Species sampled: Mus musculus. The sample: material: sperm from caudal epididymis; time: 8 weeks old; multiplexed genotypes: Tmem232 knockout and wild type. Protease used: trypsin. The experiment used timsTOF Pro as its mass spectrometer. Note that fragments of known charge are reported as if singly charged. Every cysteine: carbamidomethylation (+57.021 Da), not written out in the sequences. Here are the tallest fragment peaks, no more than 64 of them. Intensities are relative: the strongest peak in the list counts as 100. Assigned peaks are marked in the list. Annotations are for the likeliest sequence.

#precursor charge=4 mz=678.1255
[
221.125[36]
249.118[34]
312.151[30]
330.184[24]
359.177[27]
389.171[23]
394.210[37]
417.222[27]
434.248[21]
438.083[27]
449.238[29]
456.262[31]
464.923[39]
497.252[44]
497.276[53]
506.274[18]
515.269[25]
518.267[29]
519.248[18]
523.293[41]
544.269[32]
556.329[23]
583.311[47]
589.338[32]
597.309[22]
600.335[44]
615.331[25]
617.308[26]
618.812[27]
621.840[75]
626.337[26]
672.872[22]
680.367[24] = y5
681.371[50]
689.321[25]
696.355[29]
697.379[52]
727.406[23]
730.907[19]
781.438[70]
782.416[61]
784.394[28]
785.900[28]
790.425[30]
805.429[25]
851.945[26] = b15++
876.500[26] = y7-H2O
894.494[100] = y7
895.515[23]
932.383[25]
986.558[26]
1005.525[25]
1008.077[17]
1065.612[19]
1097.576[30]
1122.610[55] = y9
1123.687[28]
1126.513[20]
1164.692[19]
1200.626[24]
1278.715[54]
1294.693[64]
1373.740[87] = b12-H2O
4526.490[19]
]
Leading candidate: HSPRCKIIVVSNPVDILTFVTWK 0.90
Calculated monoisotopic mass: 2708.4836 Da
Intensity explained: 15%
Backbone bonds with an ion: 4 of 22
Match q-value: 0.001
Organism: Mus musculus
Residues the ladder does not order: H1-V14, L17-T18, F19-K23